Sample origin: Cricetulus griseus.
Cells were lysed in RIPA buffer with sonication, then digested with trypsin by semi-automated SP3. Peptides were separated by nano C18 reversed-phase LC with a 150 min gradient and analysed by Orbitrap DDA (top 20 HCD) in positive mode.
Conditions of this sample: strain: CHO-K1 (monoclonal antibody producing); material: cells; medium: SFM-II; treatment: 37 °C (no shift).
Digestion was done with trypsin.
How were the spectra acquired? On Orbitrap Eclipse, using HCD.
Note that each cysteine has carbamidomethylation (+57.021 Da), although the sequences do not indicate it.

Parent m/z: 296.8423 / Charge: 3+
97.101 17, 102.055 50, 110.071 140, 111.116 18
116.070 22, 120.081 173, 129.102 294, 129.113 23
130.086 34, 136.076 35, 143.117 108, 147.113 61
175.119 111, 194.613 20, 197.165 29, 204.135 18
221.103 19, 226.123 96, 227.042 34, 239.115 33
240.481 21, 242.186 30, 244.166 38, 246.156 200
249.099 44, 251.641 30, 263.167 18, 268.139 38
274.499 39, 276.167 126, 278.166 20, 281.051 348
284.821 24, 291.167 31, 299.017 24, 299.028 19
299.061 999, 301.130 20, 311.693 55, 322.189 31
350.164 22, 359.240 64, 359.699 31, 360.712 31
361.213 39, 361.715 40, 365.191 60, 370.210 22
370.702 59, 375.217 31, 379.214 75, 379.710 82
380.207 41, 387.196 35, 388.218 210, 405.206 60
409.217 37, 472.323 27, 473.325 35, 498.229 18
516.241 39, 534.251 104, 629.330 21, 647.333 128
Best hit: LKLEETR (prob. 0.99)
Modified residues: none
Chemical formula: C38H69N11O13
Calculated mass: 887.5076 Da
Mass error: -2.9 ppm
Bond coverage: 6 of 6
Taxon: Cricetulus griseus
Neutral mass: 887.505 Da
Fragment annotation:
Imm-E: 102.055
Imm-R: 129.113
y1+: 175.119
b2+: 242.186
y2+: 276.167
parent-NH3+++: 291.167
y6-H2O++: 379.214
y6-NH3++: 379.710
y3-H2O+: 387.196
y6++: 388.218
y3+: 405.206
y4-H2O+: 516.241
y4+: 534.251
y5-H2O+: 629.330
y5+: 647.333